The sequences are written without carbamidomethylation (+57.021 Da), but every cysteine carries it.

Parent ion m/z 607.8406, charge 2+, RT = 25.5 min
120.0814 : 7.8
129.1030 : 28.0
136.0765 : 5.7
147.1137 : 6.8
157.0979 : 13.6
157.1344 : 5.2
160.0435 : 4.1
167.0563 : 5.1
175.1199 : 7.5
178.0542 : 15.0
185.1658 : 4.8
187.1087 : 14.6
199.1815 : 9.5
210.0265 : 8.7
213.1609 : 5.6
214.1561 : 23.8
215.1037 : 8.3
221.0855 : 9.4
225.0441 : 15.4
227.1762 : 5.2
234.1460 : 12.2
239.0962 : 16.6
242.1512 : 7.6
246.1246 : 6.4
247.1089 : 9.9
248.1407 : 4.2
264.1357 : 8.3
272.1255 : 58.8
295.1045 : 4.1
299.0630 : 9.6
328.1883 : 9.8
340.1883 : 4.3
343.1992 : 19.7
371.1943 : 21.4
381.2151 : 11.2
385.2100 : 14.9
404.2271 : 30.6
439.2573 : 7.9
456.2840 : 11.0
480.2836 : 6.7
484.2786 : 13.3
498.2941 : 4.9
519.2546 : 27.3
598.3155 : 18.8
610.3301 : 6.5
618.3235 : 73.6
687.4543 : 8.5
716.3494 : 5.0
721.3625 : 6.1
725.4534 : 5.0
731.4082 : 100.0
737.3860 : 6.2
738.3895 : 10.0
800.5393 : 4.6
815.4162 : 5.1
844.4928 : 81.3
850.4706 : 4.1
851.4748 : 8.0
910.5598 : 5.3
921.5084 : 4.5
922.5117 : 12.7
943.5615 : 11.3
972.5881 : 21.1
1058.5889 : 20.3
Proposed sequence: GVDVLIVDTAGR [secure]
Mods: none | Elemental formula: C52H91N15O18 | Calculated monoisotopic mass: 1213.6667 Da | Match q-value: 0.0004 | From protein: Signal recognition particle receptor FtsY (ftsY, Q1PUX2) | Residues: 303-314 | Taxon: Kuenenia stuttgartiensis | Measured neutral mass: 1213.667 Da
Peaks accounted for: {"a2": 129.1030, "b2": 157.0979, "y1": 175.1199, "VL-CO internal": 185.1658, "VD-CO internal": 187.1087, "LI-CO internal": 199.1815, "VL internal": 213.1609, "VD internal": 215.1037, "LI internal": 227.1762, "b3": 272.1255, "DVL internal": 328.1883, "a4": 343.1992, "b4": 371.1943, "y4": 404.2271, "a5": 456.2840, "b5": 484.2786, "y5": 519.2546, "y6": 618.3235, "y7": 731.4082, "y8": 844.4928, "y9": 943.5615, "y10": 1058.5889}
Looks chimeric with: QYALQEVFSK (2+, m/z 606.82): y1 147.1137, y2 234.1460, y3 381.2151, y4 480.2836, y6 737.3860, y7 850.4706, y8 921.5084

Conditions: Material from Candidatus Kuenenia stuttgartensis was analysed. Sample conditions: run type: fraction series; strain: CSTR1; material: cell extract; extract: size exclusion fraction F4 (0.5 mL); fraction: F4. Protein digestion was performed with trypsin. Instrument = Orbitrap Fusion; fragmentation = HCD.